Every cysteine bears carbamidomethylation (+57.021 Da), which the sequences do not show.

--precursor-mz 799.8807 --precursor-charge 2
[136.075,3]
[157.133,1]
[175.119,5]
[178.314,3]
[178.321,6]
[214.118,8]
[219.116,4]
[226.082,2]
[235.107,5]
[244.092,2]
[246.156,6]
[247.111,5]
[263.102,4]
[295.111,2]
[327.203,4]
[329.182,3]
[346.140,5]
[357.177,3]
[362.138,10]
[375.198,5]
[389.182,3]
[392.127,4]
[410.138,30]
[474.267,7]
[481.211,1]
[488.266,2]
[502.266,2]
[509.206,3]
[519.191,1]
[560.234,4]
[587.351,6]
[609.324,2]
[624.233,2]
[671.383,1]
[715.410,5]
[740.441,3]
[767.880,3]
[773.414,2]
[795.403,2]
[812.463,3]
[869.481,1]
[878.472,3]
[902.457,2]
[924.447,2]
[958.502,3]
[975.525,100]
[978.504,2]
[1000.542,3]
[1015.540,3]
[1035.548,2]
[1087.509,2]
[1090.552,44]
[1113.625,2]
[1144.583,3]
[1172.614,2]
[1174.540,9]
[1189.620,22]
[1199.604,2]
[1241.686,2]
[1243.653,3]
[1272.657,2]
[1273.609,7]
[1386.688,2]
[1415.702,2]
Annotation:
| m/z | ion |
|---|---|
| 975.525 | y8 |
| 1090.552 | y9 |
| 410.138 | b3 |
| 1189.620 | y10 |
| 362.138 | internal M(ox)VD |
| 474.267 | y4 |
| 246.156 | y2 |
| 587.351 | y5 |
| 715.410 | y6 |
| 247.111 | internal M(ox)V |
| 375.198 | y3 |
| 175.119 | y1 |
| 235.107 | a2 |
| 346.140 | b3-CH4SO |
| 263.102 | b2 |
| 392.127 | b3-H2O |
| 219.116 | internal M(ox)V-CO |
| 560.234 | b5-CH4SO |
| 389.182 | internal PYQ |
| 136.075 | imm Y |
| 958.502 | y8-NH3 |
| 509.206 | b4 |
| 878.472 | y7 |
| 767.880 | precursor-CH4SO++ |
| 295.111 | internal FM(ox) |
| 624.233 | b5 |
| 502.266 | internal PYQI |
| 1272.657 | y11-CH4SO |
| 488.266 | y8++ |
| 481.211 | a4 |
Proposed peptide: DFM(ox)VDPYQIVEAR
P(correct): 99%
Mods: oxidation on M3
Molecular formula: C71H107N17O23S
Monoisotopic mass: 1597.7446 Da
Matched intensity: 76%
Precursor neutral mass: 1597.747 Da
Stretches of unproven order: D1-F2
Likely also present: VNIVSYEWGEYIK [z=2] - b2 214.118, b3 327.203, y5 609.324, y6 795.403, y7 924.447, y8 1087.509, y9 1174.540, y10 1273.609, y11 1386.688

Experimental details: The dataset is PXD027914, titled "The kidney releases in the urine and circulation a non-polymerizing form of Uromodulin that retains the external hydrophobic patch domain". The enzyme used for digestion was trypsin. The data were collected using HCD fragmentation.